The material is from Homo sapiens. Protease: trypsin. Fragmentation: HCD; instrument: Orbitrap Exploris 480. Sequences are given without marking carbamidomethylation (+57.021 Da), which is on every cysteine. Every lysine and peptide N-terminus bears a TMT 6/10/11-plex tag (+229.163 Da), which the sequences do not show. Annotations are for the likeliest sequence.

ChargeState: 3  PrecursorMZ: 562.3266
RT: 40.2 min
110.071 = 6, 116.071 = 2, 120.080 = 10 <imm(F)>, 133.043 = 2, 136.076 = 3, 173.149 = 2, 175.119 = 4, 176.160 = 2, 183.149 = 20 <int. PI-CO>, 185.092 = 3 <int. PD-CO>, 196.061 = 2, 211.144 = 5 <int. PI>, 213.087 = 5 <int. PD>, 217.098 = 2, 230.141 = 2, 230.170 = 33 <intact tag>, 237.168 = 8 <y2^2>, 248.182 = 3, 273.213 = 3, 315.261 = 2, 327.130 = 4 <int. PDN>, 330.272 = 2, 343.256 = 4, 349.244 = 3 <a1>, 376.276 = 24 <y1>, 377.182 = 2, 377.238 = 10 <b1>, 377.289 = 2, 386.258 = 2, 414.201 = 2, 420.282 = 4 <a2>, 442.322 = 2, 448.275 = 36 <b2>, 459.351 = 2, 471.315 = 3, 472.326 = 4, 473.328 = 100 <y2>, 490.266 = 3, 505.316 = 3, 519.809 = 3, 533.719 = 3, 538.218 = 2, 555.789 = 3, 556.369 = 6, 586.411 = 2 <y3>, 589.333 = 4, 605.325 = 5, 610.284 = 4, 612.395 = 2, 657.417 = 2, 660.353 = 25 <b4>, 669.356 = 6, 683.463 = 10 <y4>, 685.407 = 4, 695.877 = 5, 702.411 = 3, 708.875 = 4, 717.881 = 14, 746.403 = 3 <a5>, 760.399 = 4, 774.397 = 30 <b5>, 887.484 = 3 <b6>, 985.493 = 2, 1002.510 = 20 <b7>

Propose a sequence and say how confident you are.
FAPDNLDPIPK
Confidence: 99%

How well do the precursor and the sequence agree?
Theoretical m/z = 562.3273, thus error = -1.3 ppm.

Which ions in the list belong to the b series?
b1, b2, b4, b5, b6 and b7.